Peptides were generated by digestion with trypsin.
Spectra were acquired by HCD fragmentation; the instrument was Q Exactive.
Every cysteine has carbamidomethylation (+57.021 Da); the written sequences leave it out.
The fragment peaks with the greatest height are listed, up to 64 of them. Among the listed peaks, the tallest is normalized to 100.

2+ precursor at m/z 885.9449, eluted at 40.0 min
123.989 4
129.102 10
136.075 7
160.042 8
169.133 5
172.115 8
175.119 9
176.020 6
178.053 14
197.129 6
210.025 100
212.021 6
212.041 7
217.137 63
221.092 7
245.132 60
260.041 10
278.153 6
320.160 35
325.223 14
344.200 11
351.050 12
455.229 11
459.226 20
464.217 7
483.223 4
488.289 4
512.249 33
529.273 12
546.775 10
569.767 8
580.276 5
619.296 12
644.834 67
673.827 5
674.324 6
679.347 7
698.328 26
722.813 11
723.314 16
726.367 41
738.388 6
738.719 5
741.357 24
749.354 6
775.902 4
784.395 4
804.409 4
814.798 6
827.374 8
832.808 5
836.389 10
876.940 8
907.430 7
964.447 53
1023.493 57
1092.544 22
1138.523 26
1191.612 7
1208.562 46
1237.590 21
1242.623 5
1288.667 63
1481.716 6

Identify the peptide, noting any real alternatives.
YGVYPVKGASGYPGAER
Est. probability: 0.99
Other contenders: none in contention

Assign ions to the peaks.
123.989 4 ?
129.102 10 ?
136.075 7 immonium Y
160.042 8 ?
169.133 5 ?
172.115 8 ?
175.119 9 y1
176.020 6 ?
178.053 14 ?
197.129 6 ?
210.025 100 ?
212.021 6 ?
212.041 7 ?
217.137 63 ?
221.092 7 b2
245.132 60 ?
260.041 10 ?
278.153 6 ?
320.160 35 b3
325.223 14 internal PVK
344.200 11 ?
351.050 12 ?
455.229 11 a4
459.226 20 ?
464.217 7 ?
483.223 4 b4
488.289 4 internal YPVK
512.249 33 y5-17
529.273 12 y5
546.775 10 y11^2
569.767 8 ?
580.276 5 b5
619.296 12 ?
644.834 67 y13^2
673.827 5 ?
674.324 6 y6-18
679.347 7 b6
698.328 26 ?
722.813 11 ?
723.314 16 ?
726.367 41 y14^2
738.388 6 ?
738.719 5 ?
741.357 24 ?
749.354 6 y7
775.902 4 y15^2
784.395 4 ?
804.409 4 y16^2
814.798 6 ?
827.374 8 ?
832.808 5 ?
836.389 10 y8
876.940 8 prec-18^2
907.430 7 y9
964.447 53 y10
1023.493 57 ?
1092.544 22 y11
1138.523 26 ?
1191.612 7 y12
1208.562 46 ?
1237.590 21 ?
1242.623 5 b12
1288.667 63 y13
1481.716 6 ?

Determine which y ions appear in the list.
y1, y5, y7, y8, y9, y10, y11, y12, y13, y14, y15 and y16.

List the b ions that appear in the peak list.
b2, b3, b4, b5, b6 and b12.

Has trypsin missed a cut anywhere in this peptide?
The peptide has 1, after K7.